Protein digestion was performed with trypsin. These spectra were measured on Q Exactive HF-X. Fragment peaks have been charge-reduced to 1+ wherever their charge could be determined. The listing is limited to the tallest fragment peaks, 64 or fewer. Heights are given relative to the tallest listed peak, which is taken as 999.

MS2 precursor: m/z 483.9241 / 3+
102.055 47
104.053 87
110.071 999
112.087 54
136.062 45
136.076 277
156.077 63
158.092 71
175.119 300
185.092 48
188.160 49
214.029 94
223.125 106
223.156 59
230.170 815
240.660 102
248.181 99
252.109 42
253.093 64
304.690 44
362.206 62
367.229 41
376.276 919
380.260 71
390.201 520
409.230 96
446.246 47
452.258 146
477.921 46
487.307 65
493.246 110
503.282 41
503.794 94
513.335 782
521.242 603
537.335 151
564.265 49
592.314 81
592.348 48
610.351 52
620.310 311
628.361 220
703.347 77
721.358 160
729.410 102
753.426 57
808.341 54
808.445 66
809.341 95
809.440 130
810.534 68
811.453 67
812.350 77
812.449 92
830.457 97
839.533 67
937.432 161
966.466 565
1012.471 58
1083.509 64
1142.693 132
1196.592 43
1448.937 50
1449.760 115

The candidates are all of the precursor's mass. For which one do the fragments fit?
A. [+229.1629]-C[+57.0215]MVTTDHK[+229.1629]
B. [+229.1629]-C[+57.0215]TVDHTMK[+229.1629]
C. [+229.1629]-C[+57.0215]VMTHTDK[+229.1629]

The answer is [+229.1629]-C[+57.0215]MVTTDHK[+229.1629], option A. Matching the b and y ions to the spectrum gives 10 for A, 3 for B and 7 for C.

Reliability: very strong, 99%
Fragment annotation: M immonium = 104.053, H immonium = 110.071, cleaved tag = 230.170, internal DH = 253.093, a1+ = 362.206, y1+ = 376.276, b1+ = 390.201, parent-H2O+++ = 477.921, a2+ = 493.246, y2+ = 513.335, b2+ = 521.242, a3+ = 592.314, y3-H2O+ = 610.351, b3+ = 620.310, y3+ = 628.361, b4-H2O+ = 703.347, b4+ = 721.358, y4+ = 729.410, y5-H2O+ = 812.449, y5+ = 830.457, b6+ = 937.432, parent+ = 1449.760